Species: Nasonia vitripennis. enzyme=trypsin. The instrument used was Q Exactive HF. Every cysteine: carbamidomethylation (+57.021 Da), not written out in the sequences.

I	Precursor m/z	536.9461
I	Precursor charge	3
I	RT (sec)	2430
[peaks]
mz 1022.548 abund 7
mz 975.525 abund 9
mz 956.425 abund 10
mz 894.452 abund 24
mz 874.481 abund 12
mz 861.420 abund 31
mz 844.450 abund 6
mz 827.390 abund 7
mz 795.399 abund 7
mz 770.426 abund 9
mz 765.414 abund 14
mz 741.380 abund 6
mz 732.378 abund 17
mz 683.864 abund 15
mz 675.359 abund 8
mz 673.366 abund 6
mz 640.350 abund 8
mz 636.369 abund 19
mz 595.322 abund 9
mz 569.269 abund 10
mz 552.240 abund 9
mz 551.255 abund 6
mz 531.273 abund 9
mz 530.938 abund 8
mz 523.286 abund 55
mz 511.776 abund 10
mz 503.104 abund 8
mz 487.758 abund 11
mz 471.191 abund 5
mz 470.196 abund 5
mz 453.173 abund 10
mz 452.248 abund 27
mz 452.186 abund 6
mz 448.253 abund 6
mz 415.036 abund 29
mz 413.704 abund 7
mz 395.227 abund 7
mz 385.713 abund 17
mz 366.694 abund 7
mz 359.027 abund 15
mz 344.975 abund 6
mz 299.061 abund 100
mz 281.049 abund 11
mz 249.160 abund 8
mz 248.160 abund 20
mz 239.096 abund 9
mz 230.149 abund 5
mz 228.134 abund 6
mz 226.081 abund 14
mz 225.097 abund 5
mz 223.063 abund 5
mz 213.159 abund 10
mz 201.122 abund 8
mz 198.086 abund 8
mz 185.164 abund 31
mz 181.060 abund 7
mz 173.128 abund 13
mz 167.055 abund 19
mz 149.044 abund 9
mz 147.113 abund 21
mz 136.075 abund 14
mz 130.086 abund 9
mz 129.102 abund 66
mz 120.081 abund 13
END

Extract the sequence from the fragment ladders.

Precursor m/z 536.9461, charge 3+, neutral mass 1607.816 Da.

From the C-terminus, the y series, with water plus one proton (19.018) as its origin:
y1 147.113: +128.095 = K
y2 248.160: +101.047 = T
y3 395.227: +147.067 = F
y4 452.248: +57.021 = G
y5 523.286: +71.038 = A
y6 636.369: +113.083 = L/I
y7 765.414: +129.045 = E
y8 894.452: +129.038 = E
y9 1022.548: +128.096 = K
The whole peptide (MH+) lies 586.28 above the last y ion, matching residues left unassigned

Reading, N- to C-terminus: <586.28>KEELAGFTK (unresolved stretches are given as masses). L stands for leucine or isoleucine, which have the same mass.

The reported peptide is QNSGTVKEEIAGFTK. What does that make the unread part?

The gap of 586.28 is QNSGTV, calculated 586.271.
Peptide mass: 1607.816 Da (calculated).

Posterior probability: 0.99
Explained peaks:
120.081,Imm-F
129.102,y1-H2O
130.086,y1-NH3
147.113,y1
225.097,b2-H2O
226.081,b2-NH3
230.149,y2-H2O
248.160,y2
395.227,y3
413.704,b8-H2O 2+
452.248,y4
470.196,b5-H2O
511.776,y9 2+
523.286,y5
530.938,prec-H2O 3+
531.273,prec-NH3 3+
569.269,b6-H2O
636.369,y6
640.350,y12 2+
683.864,y13 2+
732.378,y14-NH3 2+
765.414,y7
827.390,b8-NH3
894.452,y8
956.425,b9-NH3
1022.548,y9